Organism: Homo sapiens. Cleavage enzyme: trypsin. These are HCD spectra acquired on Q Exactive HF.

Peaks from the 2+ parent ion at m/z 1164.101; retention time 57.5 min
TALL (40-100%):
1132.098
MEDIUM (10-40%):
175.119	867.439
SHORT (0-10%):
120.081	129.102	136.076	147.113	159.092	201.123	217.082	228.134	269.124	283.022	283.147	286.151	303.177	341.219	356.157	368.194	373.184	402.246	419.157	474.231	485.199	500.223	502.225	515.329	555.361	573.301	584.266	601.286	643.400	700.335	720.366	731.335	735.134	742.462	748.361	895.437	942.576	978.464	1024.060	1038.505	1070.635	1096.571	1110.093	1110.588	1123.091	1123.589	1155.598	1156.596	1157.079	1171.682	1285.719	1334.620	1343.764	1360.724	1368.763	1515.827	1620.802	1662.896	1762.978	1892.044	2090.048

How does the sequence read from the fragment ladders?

The precursor has m/z 1164.101 and charge 2+, which gives a neutral mass of 2326.187 Da.

y ions, from the C-terminus, starting at water plus a proton (19.018):
y1 175.119: +156.101 = R
y2 303.177: +128.058 = Q
y3 402.246: +99.069 = V
y4 515.329: +113.083 = L/I
y6 742.462: +227.133 = a mass that would fit A + R, or L/I + N, or Q + V
y8 942.576: +200.114 = a mass that would fit L/I + S, or T + V
y9 1070.635: +128.059 = Q
y10 1171.682: +101.047 = T
y11 1285.719: +114.037 = N
The whole peptide (MH+) lies 1041.48 above the last y ion, matching residues left unassigned

b ions, from the N-terminus, starting at a proton (1.007):
b2 217.082: +216.075 = a mass that would fit C + L/I, or D + T, or E + S
b3 373.184: +156.102 = R
b4 502.225: +129.041 = E
b5 601.286: +99.061 = V
b6 748.361: +147.075 = F
b7 895.437: +147.076 = F

Across the two ladders, b 895.437 to the complement of y 1285.719: 147.05 = M(+15.99)

The steps fix {216.075}REVFFM(ox)NTQ{200.114}{227.133}LVQR, where a mass stands for residues that they leave open. Leu and Ile weigh the same, so both are written L.

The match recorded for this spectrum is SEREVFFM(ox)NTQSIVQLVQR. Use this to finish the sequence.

- SE: calculated 216.075, observed 216.075
- SI: calculated 200.116, observed 200.114
- VQ: calculated 227.127, observed 227.133
Its calculated mass is 2326.174 Da, and the precursor gives 2326.187.

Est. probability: 0.99
Interpreted peaks: 120.081 = immonium F, 175.119 = y1, 217.082 = b2, 286.151 = y2-17, 303.177 = y2, 341.219 = internal IVQ, 356.157 = b3-17, 373.184 = b3, 402.246 = y3, 474.231 = a4, 485.199 = b4-17, 502.225 = b4, 515.329 = y4, 573.301 = a5, 584.266 = b5-17, 601.286 = b5, 720.366 = a6, 731.335 = b6-17, 742.462 = y6, 748.361 = b6, 867.439 = a7, 895.437 = b7, 942.576 = y8, 978.464 = b8-64, 1070.635 = y9, 1132.098 = prec-64^2+, 1171.682 = y10, 1285.719 = y11, 1368.763 = y12-64, 1515.827 = y13-64, 1620.802 = b14-64, 1662.896 = y14-64